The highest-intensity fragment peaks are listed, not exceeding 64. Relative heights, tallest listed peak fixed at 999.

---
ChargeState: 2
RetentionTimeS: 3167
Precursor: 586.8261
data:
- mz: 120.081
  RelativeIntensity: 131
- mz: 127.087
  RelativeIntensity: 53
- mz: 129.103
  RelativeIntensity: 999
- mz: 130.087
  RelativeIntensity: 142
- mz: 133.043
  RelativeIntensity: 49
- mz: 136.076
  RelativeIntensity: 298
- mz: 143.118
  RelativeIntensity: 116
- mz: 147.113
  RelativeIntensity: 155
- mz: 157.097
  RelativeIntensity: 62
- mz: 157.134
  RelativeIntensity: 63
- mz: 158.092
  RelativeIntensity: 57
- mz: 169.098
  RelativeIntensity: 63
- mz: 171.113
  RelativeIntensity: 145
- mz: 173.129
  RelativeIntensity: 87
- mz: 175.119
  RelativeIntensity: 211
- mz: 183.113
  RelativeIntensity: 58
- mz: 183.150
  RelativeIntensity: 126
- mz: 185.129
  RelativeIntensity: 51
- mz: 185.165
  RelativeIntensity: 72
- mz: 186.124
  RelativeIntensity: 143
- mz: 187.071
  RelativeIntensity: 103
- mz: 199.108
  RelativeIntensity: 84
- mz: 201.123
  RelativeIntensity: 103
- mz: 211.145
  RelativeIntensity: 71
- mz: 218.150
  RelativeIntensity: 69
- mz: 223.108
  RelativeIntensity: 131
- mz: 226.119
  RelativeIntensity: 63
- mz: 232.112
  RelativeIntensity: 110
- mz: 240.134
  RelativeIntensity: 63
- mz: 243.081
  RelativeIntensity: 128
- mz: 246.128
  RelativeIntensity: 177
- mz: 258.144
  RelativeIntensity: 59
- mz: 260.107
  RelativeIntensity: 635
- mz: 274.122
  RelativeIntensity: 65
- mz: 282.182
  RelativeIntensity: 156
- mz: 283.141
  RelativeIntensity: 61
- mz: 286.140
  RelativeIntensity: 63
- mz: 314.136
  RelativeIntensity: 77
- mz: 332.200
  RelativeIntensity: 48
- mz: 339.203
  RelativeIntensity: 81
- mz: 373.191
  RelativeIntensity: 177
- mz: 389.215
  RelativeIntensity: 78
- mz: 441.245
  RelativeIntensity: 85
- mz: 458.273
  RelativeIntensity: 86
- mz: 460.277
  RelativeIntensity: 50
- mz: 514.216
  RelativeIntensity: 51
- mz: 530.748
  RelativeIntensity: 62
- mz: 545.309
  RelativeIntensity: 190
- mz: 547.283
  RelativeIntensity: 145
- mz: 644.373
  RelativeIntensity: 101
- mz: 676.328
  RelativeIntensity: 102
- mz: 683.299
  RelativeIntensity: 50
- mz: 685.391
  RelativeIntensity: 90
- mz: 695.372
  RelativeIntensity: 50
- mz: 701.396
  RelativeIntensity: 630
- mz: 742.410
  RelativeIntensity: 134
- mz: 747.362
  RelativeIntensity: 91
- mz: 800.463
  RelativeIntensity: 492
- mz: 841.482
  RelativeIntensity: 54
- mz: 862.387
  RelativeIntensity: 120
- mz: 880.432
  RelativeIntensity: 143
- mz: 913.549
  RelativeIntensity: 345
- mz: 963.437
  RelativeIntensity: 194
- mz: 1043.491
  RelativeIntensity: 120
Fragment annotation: 175.119: y1; 458.273: y4; 545.309: y5; 644.373: y6; 701.396: y7; 800.463: y8; 913.549: y9; 260.107: b2; 373.191: b3; 158.092: y1-NH3; 441.245: y4-NH3; 232.112: a2; 133.043: Imm-C(cam)
Peptide candidates:
  VC[Carbamidomethyl]IVGVSPSVR [99%]
PTMs: carbamidomethylation on C2
Chemical formula: C50H89N15O15S
Monoisotopic mass: 1171.6383 Da
Mass error: -0.6 ppm
Share of listed intensity explained: 35%
Bonds covered: 7 of 10
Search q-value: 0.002
Order not fixed by the main ion series: V1-C2, P8-V10

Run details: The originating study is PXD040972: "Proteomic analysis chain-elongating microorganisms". Conditions of this sample: organism: Clostridium kluyveri-dominated enrichment culture; material: cell pellet; medium: mineral medium. Enzyme used for proteolysis: trypsin. Instrument: Q Exactive; fragmentation: HCD.